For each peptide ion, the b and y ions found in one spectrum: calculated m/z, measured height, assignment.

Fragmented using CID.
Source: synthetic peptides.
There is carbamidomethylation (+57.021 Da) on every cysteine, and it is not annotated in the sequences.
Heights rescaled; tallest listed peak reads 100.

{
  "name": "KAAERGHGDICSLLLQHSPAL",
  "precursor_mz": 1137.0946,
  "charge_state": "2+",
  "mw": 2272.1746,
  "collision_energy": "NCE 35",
  "ions": [[387.224,2,"y4"],[400.219,1,"b4"],[518.270,1,"b10^2"],[524.283,7,"y5"],[539.816,1,"y10^2"],[556.320,3,"b5"],[598.285,1,"b11^2"],[613.342,2,"b6"],[641.802,1,"b12^2"],[652.341,5,"y6"],[676.374,1,"y12^2"],[698.344,2,"b13^2"],[750.401,10,"b7"],[754.886,5,"b14^2"],[762.398,1,"y14^2"],[765.425,7,"y7"],[807.422,4,"b8"],[811.428,6,"b15^2"],[859.438,1,"y16^2"],[875.457,11,"b16^2"],[878.509,11,"y8"],[922.449,83,"b9"],[937.489,5,"y17^2"],[943.986,71,"b17^2"],[987.502,100,"b18^2"],[991.594,4,"y9"],[1002.010,3,"y18^2"],[1035.533,14,"b10"],[1037.529,6,"y19^2"],[1071.547,43,"b20^2"],[1073.047,22,"y20^2"],[1078.625,5,"y10"]]
}

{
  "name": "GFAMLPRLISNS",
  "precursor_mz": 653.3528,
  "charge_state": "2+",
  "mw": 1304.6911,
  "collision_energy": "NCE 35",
  "ions": [[205.097,3,"b2"],[220.093,2,"y2"],[276.134,9,"b3"],[307.125,13,"y3"],[345.201,1,"y6^2"],[387.210,1,"b7^2"],[393.727,1,"y7^2"],[407.175,9,"b4"],[420.209,4,"y4"],[443.752,1,"b8^2"],[450.269,1,"y8^2"],[500.294,2,"b9^2"],[515.789,3,"y9^2"],[520.259,51,"b5"],[533.293,2,"y5"],[543.810,2,"b10^2"],[551.308,12,"y10^2"],[600.832,13,"b11^2"],[617.312,3,"b6"],[689.394,2,"y6"],[773.413,3,"b7"],[786.447,100,"y7"],[886.497,7,"b8"],[899.531,20,"y8"],[999.581,44,"b9"],[1030.571,7,"y9"],[1086.613,7,"b10"],[1101.609,3,"y10"],[1200.656,1,"b11"]]
}

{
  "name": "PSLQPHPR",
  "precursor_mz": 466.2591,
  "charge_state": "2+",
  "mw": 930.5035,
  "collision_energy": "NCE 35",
  "ions": [[175.119,9,"y1"],[185.092,9,"b2"],[253.645,4,"y4^2"],[272.172,16,"y2"],[298.176,12,"b3"],[374.217,13,"y6^2"],[379.203,2,"b7^2"],[409.231,14,"y3"],[417.733,14,"y7^2"],[426.235,39,"b4"],[506.283,100,"y4"],[523.287,1,"b5"],[634.342,20,"y5"],[660.346,11,"b6"],[747.426,15,"y6"],[757.399,6,"b7"],[834.458,6,"y7"]]
}